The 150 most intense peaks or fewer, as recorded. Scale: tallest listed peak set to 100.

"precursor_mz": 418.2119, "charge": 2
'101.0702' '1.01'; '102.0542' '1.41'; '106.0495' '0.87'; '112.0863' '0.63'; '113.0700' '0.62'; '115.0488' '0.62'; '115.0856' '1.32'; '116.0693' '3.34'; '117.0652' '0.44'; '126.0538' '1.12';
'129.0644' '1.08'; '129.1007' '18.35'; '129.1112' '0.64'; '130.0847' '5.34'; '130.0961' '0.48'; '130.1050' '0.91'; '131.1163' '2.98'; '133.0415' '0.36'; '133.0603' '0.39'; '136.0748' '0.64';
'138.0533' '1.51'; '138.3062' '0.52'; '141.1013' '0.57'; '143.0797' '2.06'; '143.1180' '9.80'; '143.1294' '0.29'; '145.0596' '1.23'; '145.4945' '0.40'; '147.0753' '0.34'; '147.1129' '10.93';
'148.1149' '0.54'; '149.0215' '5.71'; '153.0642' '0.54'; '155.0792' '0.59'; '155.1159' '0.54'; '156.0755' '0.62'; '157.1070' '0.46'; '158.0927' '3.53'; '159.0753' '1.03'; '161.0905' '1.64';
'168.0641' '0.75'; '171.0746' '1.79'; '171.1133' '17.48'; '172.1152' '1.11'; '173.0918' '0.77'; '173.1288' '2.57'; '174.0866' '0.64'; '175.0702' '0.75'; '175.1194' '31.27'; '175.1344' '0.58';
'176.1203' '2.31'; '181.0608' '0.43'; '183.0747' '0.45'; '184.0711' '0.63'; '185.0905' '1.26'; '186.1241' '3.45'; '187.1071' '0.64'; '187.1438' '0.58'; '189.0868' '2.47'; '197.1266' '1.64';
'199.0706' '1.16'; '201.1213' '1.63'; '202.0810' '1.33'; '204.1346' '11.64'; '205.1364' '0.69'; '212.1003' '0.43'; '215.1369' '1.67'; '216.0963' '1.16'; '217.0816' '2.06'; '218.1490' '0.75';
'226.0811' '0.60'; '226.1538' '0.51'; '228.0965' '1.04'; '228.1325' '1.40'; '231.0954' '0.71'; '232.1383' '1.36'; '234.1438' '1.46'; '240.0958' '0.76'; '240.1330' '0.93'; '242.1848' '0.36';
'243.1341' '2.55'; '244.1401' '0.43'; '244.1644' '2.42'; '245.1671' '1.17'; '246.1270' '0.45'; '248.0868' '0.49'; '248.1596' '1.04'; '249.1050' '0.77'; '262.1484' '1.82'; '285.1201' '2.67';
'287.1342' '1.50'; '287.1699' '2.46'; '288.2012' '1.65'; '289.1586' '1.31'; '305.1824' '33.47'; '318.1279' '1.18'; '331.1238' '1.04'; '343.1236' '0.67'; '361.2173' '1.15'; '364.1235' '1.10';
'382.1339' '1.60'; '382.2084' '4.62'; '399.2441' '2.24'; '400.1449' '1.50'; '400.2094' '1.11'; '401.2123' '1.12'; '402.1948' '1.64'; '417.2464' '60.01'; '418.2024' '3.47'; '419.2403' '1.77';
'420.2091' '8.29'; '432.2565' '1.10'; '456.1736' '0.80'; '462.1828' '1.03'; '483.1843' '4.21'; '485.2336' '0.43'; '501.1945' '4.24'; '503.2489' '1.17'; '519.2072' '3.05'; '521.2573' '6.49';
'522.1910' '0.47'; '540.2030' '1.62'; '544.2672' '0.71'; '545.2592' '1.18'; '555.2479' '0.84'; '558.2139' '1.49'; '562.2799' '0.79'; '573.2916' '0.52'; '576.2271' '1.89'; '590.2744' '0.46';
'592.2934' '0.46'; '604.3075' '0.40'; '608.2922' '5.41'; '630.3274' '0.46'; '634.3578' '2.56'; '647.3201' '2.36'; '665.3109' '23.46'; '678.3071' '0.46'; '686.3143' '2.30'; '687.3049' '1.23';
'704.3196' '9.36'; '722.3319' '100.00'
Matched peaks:
147.1129,y1 +K
204.1346,y2 +G
305.1824,y3 +T
420.2091,y4 +D
521.2573,y5 +T
608.2922,y6 +S
665.3109,y7 +G
722.3319,y8 +G
171.1133,b2 +IG
228.1325,b3 +G
129.1007,y1-18
130.0847,y1-17
186.1241,y2-18
187.1071,y2-17
287.1699,y3-18
402.1948,y4-18
503.2489,y5-18
590.2744,y6-18
704.3196,y8-18
143.1180,a2
115.0488,internal-GG
117.0652,internal-GS-28
145.0596,internal-GS
159.0753,internal-TG
161.0905,internal-ST-28
171.0746,internal-ST-18
184.0711,internal-GGS-18
189.0868,internal-ST
199.0706,internal-TD-18
202.0810,internal-GGS
217.0816,internal-TD
318.1279,internal-TDT
148.1149,y1 iso1
172.1152,b2 iso1
205.1364,y2 iso1
Proposed sequence: IGGSTDTGK
Estimated probability: 0.99
Lower-ranked matches: none in contention
Molecular formula: C33H58N10O15; Calculated mass: 834.4083 Da; Mass error: +1.1 ppm; Matched intensity: 56%; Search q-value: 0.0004; From protein: Dolichyl-diphosphooligosaccharide--protein glycosyltransferase subunit STT3A (STT3A, P46977); Position in protein: 602-610; Residues whose order the peaks leave open: none

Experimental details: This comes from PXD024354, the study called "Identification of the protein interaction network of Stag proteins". Material from Homo sapiens was analysed. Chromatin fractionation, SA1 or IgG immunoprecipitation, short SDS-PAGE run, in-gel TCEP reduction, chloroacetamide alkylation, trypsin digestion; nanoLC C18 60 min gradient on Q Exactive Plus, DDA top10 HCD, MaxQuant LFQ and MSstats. Sample details: strain: HCT116 RAD21-mAID-mClover OsTIR1; material: chromatin-bound protein immunoprecipitate. The protease used was trypsin. These are deconvoluted peaks, so an ion of higher charge, the precursor included, can appear at its 1+ m/z.